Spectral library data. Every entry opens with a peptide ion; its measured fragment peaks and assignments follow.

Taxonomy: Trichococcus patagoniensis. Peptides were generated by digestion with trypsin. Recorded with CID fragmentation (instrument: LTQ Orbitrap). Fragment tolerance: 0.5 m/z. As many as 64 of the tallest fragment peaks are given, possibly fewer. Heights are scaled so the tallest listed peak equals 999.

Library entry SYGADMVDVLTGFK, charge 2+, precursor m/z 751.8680
{223.13, 54} {250.78, 68} [b2+] {273.72, 66} {307.98, 61} [b3+] {350.98, 59} {358.51, 46} {359.22, 47} {378.85, 78} [b4+]
{386.05, 34} {386.86, 107} {452.28, 125} [y4+] {458.62, 27} {473.87, 24} {475.76, 100} [b5-H2O+] {476.74, 34} [b5-H2O+ 13C] {494.14, 67} [b5+]
{559.28, 69} {565.28, 104} [y5+] {606.34, 48} {606.99, 76} [b6-H2O+] {607.80, 30} [b6-H2O+ 13C] {615.64, 36} {624.87, 95} [b6+] {664.26, 90} [y6+]
{706.13, 174} [b7-H2O+] {707.18, 28} [b7-H2O+ 13C] {723.99, 225} [b7+] {725.03, 90} [b7+ 13C] {734.32, 44} {742.62, 72} [precursor-H2O++] {743.25, 110} {779.19, 412} [y7+]
{780.27, 91} [y7+ 13C] {821.09, 34} [b8-H2O+] {839.12, 117} [b8+] {840.10, 28} [b8+ 13C] {850.24, 29} {878.31, 310} [y8+] {879.46, 52} [y8+ 13C] {919.98, 71}
{921.40, 48} {937.89, 73} {939.00, 57} {996.39, 31} {1009.31, 225} [y9+] {1010.48, 64} [y9+ 13C] {1032.86, 33} {1033.96, 41}
{1051.20, 114} [b10+] {1052.35, 27} [b10+ 13C] {1116.81, 184} {1117.52, 999} {1124.37, 353} [y10+] {1125.34, 114} [y10+ 13C] {1133.45, 28} {1142.91, 31}
{1152.15, 47} [b11+] {1195.35, 58} [y11+] {1196.41, 39} [y11+ 13C] {1209.22, 35} [b12+] {1252.37, 510} [y12+] {1253.48, 246} [y12+ 13C] {1356.05, 126} {1357.17, 94}
P(correct): 0.99

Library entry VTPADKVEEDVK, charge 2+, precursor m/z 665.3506
{226.05, 28} {229.94, 44} {245.00, 28} {245.98, 56} [y2+] {274.44, 41} {341.26, 29} {342.63, 32} {343.31, 80}
{360.00, 34} {361.36, 42} {368.94, 48} [b4+] {413.47, 30} {423.85, 32} {442.88, 63} {469.80, 49} {472.04, 63}
{482.83, 60} {483.97, 46} {485.10, 36} {487.32, 26} {519.42, 32} {521.48, 35} {556.44, 82} {559.35, 34}
{565.37, 999} [y10++] {566.02, 173} {569.25, 29} {571.74, 30} {591.75, 38} {592.39, 79} {607.90, 32} {614.73, 52}
{616.11, 72} {619.20, 120} [y5+] {629.44, 34} {630.08, 58} {633.80, 35} {635.31, 88} {636.87, 45} {637.50, 34}
{643.28, 73} {646.04, 53} {646.69, 129} {647.43, 147} {648.12, 212} {649.45, 31} {656.34, 893} [precursor-H2O++] {657.60, 46}
{693.90, 81} {778.14, 48} {798.38, 30} {808.44, 29} {857.41, 34} {874.22, 46} {884.18, 127} {885.50, 93}
{1044.87, 37} {1054.48, 41} {1084.31, 273} [b10+] {1129.36, 174} [y10+] {1130.00, 47} {1155.45, 41} [a11+] {1183.79, 41} {1201.61, 55}
P(correct): 0.99

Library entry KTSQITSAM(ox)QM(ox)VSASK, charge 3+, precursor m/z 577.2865
{305.07, 74} [y3+] {383.56, 71} [y7++] {391.62, 115} {392.25, 128} {439.51, 64} {448.37, 76} {456.83, 79} {457.45, 351} [y8++]
{462.03, 83} {470.60, 75} {471.29, 136} {471.98, 76} {473.76, 190} [b9-H2O++] {482.67, 136} [b9++] {491.14, 258} [y5+] {492.79, 168} [y9++]
{536.10, 253} [y10++] {538.02, 64} {545.56, 236} {546.47, 122} {550.17, 182} {555.93, 360} {556.60, 146} {557.56, 91}
{558.23, 210} [b5+] {559.43, 295} {560.16, 66} {561.40, 67} {565.30, 999} {567.81, 144} {568.74, 141} {586.60, 199} [y11++]
{611.19, 72} [b11-H2O++] {620.13, 279} [b11++ or y6-H2O+] {620.82, 274} {638.22, 90} [y6+] {641.23, 67} [b6-H2O+] {642.83, 76} {644.52, 73} {647.98, 85}
{651.98, 117} {659.28, 97} [b6+] {660.14, 74} {661.10, 145} {667.86, 120} {669.59, 405} [b12++] {670.46, 113} {697.63, 110}
{704.17, 96} [b13-H2O++] {713.40, 235} [b13++] {730.83, 86} {739.71, 197} [b14-H2O++] {746.47, 81} {748.57, 278} {750.39, 66} {766.15, 418} [y7+]
{767.26, 91} [y7+ 13C] {774.59, 72} {783.30, 214} [b15-H2O++] {792.11, 266} {817.17, 316} {913.27, 187} [y8+] {914.22, 68} [y8+ 13C] {964.29, 104} [b9+]
P(correct): 0.99